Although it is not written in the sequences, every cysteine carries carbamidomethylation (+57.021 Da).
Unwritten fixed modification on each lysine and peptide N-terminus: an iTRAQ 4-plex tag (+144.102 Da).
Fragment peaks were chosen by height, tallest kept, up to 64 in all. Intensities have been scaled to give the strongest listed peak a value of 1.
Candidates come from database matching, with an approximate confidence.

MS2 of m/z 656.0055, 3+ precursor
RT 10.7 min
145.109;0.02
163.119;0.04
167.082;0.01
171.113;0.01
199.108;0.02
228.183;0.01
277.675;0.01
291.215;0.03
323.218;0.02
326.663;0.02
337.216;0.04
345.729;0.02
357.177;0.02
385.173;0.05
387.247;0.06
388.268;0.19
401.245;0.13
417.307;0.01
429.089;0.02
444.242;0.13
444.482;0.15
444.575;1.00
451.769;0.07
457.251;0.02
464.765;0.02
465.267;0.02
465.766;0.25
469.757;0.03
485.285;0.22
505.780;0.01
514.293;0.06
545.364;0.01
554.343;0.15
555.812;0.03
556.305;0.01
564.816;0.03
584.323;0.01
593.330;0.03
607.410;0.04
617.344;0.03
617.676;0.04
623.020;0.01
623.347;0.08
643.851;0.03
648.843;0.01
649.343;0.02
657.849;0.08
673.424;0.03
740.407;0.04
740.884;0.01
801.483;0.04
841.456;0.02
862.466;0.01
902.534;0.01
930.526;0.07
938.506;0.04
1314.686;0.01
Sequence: KQQQEPTGEPS[Phospho]PK - 0.99
Modified residues: phosphorylation on S11; Molecular formula: C73[13C]9H137N21[15N]3O29P; Calculated monoisotopic mass: 1964.9934 Da; Precursor mass error: +0.6 ppm; Intensity explained: 46%; Bonds covered: 11 of 12; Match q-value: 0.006; From protein: High mobility group protein HMGI-C (HMGA2, P52926); Neutral mass: 1964.995 Da; Stretches of unproven order: P10-S11
Ions assigned:
mz,ion
145.109,tag ion
171.113,PT-CO internal
199.108,PT internal
277.675,y4-H3PO4²⁺
291.215,y1
326.663,y4²⁺
337.216,b3²⁺
385.173,EPTG internal
388.268,y2
401.245,b4²⁺
417.307,b1
457.251,b5-NH3²⁺
465.766,b5²⁺
469.757,y8-H3PO4²⁺
505.780,b6-NH3²⁺
514.293,b6²⁺
545.364,b2
554.343,y4-H3PO4
555.812,b7-H2O²⁺
556.305,b7-NH3²⁺
564.816,b7²⁺
584.323,b8-H2O²⁺
593.330,b8²⁺
623.347,precursor-H3PO4³⁺
648.843,b9-H2O²⁺
649.343,b9-H2O²⁺ M+1
657.849,b9²⁺
673.424,b3
740.407,y6-H3PO4
740.884,b11-H3PO4²⁺
801.483,b4
841.456,y7-H3PO4
902.534,a5
930.526,b5
938.506,y8-H3PO4
1314.686,b9

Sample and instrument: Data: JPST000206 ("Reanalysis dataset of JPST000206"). The sample derives from Homo sapiens. Conditions of this sample: strain: HCT116; material: cells; extract: IMAC phosphopeptide enrichment; itraq mix: metastatic clone (116, 117) and non-metastatic parent clone (114, 115). Digested with trypsin. Spectra were acquired on LTQ Orbitrap Velos.